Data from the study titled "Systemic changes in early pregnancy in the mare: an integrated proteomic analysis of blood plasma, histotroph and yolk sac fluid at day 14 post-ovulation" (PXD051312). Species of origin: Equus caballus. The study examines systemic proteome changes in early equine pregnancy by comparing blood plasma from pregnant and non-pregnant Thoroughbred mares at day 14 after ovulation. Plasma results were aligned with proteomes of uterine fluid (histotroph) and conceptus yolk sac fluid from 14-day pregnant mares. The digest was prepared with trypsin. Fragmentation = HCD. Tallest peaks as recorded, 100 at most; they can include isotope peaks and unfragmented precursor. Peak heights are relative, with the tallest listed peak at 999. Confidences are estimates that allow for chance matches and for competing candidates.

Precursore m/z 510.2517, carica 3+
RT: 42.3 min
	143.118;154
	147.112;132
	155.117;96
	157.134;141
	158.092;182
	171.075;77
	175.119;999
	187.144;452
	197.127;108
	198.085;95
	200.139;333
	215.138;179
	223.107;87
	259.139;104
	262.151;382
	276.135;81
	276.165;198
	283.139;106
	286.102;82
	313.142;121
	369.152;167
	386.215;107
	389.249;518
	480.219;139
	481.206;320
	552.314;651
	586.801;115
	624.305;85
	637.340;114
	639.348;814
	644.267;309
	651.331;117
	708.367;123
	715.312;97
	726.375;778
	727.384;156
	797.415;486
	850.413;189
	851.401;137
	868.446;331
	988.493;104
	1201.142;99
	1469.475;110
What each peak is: {"175.119": "y_1", "276.165": "y_2", "389.249": "y_3", "552.314": "y_4", "639.348": "y_5", "726.375": "y_6", "797.415": "y_7", "868.446": "y_8", "158.092": "y_1-NH3", "259.139": "y_2-NH3", "708.367": "y_6-H2O", "480.219": "b_5-H2O", "481.206": "b_5-NH3", "644.267": "b_6-NH3", "715.312": "b_7-NH3", "171.075": "a_2", "187.144": "LT-CO internal", "197.127": "LT-H2O internal", "215.138": "LT internal", "727.384": "y_6 M+1"}
Best candidate: [-17.0265]-QSNGKYAASSYLTR
Probability correct: 99%
Not ruled out: nothing close
Modified residues: cyclisation to pyroglutamate on the N-terminus | Chemical formula: C66H101N19O23 | Calculated mass: 1527.7318 Da | Error: +1.0 ppm | Share of listed intensity explained: 69%